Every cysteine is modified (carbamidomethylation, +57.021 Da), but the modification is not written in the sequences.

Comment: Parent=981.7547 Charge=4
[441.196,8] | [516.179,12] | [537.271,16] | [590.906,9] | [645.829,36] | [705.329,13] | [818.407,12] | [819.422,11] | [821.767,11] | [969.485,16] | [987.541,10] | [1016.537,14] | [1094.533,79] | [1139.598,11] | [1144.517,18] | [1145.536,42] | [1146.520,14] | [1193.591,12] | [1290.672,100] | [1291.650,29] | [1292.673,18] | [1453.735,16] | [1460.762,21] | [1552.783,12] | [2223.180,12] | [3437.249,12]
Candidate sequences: {"YGSTGVQEAINIACFNLLHLVAVYPVEDEFKLADK": "60%"}
Neutral mass: 3922.990 Da
Fragment matches: 1290.672 (y11), 1094.533 (y9), 645.829 (y11²⁺), 1453.735 (y12), 1193.591 (y10), 1552.783 (y13), 441.196 (int PVED)

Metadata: Species sampled: Nitrososphaera viennensis EN76. The sample: strain: EN76; material: cells; treatment: copper limitation (TETA chelator); time: 13 days; extract: TRIzol protein extract. Digestion: trypsin. Mass spectrometer used: Q Exactive Plus. Note that fragments of known charge are reported as if singly charged.